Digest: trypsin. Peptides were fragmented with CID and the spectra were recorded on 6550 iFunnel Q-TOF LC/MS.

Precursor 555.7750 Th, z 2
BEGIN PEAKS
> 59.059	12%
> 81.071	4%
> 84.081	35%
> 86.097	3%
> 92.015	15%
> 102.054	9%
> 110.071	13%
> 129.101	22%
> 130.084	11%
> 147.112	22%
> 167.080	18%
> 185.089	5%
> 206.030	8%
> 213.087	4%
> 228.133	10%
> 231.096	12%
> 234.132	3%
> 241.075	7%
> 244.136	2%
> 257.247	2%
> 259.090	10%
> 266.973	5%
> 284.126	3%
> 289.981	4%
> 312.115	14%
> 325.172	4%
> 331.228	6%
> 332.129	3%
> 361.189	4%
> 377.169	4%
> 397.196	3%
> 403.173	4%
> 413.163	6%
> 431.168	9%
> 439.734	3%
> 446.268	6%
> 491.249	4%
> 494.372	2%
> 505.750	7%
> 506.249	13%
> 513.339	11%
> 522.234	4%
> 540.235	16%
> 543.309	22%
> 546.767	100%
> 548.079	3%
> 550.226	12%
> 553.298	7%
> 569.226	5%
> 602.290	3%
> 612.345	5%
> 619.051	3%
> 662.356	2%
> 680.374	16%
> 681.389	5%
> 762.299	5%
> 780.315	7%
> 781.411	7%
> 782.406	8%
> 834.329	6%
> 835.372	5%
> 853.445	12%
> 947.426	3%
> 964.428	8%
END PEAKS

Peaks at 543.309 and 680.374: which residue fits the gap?
Observed difference: 137.065. Matching residue: histidine (H). Residue mass: 137.059.

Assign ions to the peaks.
{"y1": 147.112, "y3": 331.228, "y5": 543.309, "y6": 680.374, "y7": 781.411, "y9^2": 491.249, "b2": 259.090, "b4": 431.168, "b7": 780.315, "b9": 964.428, "y1-H2O": 129.101, "y1-NH3": 130.084, "y6-H2O": 662.356, "b3-H2O": 312.115, "b4-H2O": 413.163, "b5-H2O": 550.226, "b7-H2O": 762.299, "a1": 102.054, "a2": 231.096, "precursor-H2O^2": 546.767, "int(PD-CO)": 185.089, "int(PD)": 213.087, "K-NH3 immonium": 84.081, "L/I immonium": 86.097, "H immonium": 110.071}

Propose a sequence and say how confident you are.
EEATHPDALK
How sure: 99%

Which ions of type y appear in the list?
y1, y3, y5, y6, y7 and y9.